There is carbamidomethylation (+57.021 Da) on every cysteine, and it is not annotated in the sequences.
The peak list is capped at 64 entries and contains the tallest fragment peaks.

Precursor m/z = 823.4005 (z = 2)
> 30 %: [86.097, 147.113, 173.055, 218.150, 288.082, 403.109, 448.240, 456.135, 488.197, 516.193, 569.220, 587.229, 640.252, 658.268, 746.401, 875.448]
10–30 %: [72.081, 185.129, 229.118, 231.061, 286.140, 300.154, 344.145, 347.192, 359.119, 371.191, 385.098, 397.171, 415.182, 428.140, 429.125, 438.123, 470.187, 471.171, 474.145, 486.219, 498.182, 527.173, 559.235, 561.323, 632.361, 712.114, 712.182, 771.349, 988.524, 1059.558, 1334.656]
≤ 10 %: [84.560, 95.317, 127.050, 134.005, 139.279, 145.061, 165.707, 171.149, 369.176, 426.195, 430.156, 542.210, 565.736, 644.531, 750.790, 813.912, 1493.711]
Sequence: GDDDLAAIENAITEAK
Confidence: 99%
Elemental formula: C68H112N18O29
Explained intensity: 74%
Cleavages seen: 14 of 15
From protein: Transketolase (CNAG_07445, J9VL23)
Residues: 222-237
Precursor neutral mass: 1644.786 Da
Order taken from the database: G1-D2
Explained peaks: 86.097 = imm L/I; 145.061 = a2; 147.113 = y1; 173.055 = b2; 185.129 = LA internal; 218.150 = y2; 229.118 = DL internal; 231.061 = DD internal; 288.082 = b3; 300.154 = DLA internal; 344.145 = DDL internal; 347.192 = y3; 371.191 = DLAA internal; 385.098 = b4-H2O; 403.109 = b4; 415.182 = DDLA internal; 448.240 = y4; 488.197 = a5; 498.182 = b5-H2O; 516.193 = b5; 559.235 = a6; 561.323 = y5; 569.220 = b6-H2O; 587.229 = b6; 632.361 = y6; 640.252 = b7-H2O; 658.268 = b7; 746.401 = y7; 771.349 = b8; 875.448 = y8; 988.524 = y9; 1059.558 = y10

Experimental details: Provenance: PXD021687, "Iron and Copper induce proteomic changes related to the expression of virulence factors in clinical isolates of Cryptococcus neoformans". Sample: Cryptococcus neoformans VNI. Conditions of this sample: strain: clinical isolate 2807 (VNI); material: cytoplasmic protein extract of yeast cells; medium: minimal medium. Digestion: trypsin. Instrument for these spectra: Q Exactive HF.